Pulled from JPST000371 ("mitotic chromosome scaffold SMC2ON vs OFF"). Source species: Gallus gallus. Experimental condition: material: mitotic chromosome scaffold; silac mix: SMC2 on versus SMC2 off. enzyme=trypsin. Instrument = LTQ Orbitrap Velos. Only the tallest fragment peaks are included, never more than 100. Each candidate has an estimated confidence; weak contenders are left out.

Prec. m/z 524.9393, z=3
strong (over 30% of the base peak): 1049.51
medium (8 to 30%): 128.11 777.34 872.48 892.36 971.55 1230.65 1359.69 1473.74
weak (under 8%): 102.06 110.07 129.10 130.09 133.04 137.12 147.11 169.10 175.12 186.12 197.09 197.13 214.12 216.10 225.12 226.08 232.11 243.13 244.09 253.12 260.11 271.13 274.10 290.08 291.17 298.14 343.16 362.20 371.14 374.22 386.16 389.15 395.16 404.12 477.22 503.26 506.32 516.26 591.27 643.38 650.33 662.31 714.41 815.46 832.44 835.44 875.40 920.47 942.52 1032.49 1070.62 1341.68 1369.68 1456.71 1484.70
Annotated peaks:
  971.55 y9
  872.48 y8
  1473.74 y13
  1359.69 y12
  1230.65 y11
  1070.62 y10
  214.12 b2
  1341.68 y12-18
  643.38 y5
  1456.71 y13-17
  343.16 b3
  197.09 b2-17
  714.41 y6
  506.32 y4
  815.46 y7
  186.12 a2
  110.07 imm. H
  137.12 y1-18
  102.06 imm. E
  133.04 imm. C(cam)
  404.12 internal NEC[+57.0215]
  371.14 internal EC[+57.0215]V-18
  389.15 internal EC[+57.0215]V
Call: VNEC[+57.0215]VVGTAHANR[+10.0083]K[+8.0142]
Chance of being right: 99%
Calculated monoisotopic mass: 1571.7957 Da
Error: +0.2 ppm
Matched intensity: 28%
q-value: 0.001
Order not shown by the fragments: A11-K14